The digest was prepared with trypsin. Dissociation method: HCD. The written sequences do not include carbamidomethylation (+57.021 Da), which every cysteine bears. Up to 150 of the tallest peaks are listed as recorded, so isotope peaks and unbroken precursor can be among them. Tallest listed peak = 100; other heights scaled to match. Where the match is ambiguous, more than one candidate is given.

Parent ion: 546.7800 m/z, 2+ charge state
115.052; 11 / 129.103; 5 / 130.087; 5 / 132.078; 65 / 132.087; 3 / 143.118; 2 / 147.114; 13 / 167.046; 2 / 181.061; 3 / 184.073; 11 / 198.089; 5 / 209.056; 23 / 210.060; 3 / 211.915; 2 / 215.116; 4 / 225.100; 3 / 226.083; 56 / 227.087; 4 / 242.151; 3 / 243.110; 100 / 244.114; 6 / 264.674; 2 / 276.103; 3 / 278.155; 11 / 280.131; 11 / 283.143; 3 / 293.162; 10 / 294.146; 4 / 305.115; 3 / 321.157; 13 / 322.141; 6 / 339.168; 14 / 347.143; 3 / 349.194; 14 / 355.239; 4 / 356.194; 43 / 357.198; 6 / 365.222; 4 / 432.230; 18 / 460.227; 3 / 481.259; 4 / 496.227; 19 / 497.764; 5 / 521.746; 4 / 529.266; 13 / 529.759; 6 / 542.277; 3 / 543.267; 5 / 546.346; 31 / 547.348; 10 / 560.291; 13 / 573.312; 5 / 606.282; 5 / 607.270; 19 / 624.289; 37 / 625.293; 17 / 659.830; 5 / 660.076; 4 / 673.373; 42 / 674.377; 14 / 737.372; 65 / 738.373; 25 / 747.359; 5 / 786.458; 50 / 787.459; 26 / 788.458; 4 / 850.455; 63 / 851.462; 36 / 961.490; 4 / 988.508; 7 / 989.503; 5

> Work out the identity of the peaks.
y1: 147.114
y2: 278.155
y3: 349.194
y4: 496.227
y5: 624.289
y6: 737.372
y7: 850.455
b2: 243.110
b3: 356.194
y1-H2O: 129.103
y1-NH3: 130.087
y4-CH4SO: 432.230
y5-CH4SO: 560.291
y6-CH4SO: 673.373
y7-CH4SO: 786.458
y8-NH3: 961.490
b2-H2O: 225.100
b2-NH3: 226.083
b3-NH3: 339.168
a2: 215.116
int. QL: 242.151
int. QM[+15.9949]: 276.103
int. QM[+15.9949]A: 347.143
int. QLI: 355.239
int. IQM[+15.9949]A: 460.227
b2-NH3 iso1: 227.087
b2 iso1: 244.114
b3 iso1: 357.198
y5 iso1: 625.293
y6-CH4SO iso1: 674.377
y6 iso1: 738.373
y7-CH4SO iso1: 787.459
y7-CH4SO iso2: 788.458
y7 iso1: 851.462

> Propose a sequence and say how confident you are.
NQLIQM[+15.9949]AMK
ID confidence: highly likely, 90%
Next best: none